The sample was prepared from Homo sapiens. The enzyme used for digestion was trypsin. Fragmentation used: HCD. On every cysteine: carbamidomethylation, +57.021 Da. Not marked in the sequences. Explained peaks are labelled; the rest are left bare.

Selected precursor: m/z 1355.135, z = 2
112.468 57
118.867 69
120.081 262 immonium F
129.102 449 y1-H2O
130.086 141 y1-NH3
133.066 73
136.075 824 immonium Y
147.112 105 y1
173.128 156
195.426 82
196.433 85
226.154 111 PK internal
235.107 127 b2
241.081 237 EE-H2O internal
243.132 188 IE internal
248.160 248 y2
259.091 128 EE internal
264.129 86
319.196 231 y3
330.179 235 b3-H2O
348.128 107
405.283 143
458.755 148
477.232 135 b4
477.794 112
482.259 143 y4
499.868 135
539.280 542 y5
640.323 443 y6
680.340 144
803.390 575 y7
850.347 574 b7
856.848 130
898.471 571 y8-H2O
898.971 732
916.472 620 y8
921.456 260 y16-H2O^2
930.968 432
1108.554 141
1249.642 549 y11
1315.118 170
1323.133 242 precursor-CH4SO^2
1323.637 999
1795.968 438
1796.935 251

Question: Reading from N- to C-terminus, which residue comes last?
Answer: The residue is lysine (K).

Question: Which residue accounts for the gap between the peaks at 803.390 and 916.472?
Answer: Between the peaks lies a gap of 113.082, matching leucine or isoleucine (L/I), for which the residue mass is 113.084.

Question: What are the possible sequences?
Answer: FSIEEEDPKM(ox)HTYGIIYTGYATK (99%)

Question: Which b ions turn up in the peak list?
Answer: b2, b4 and b7.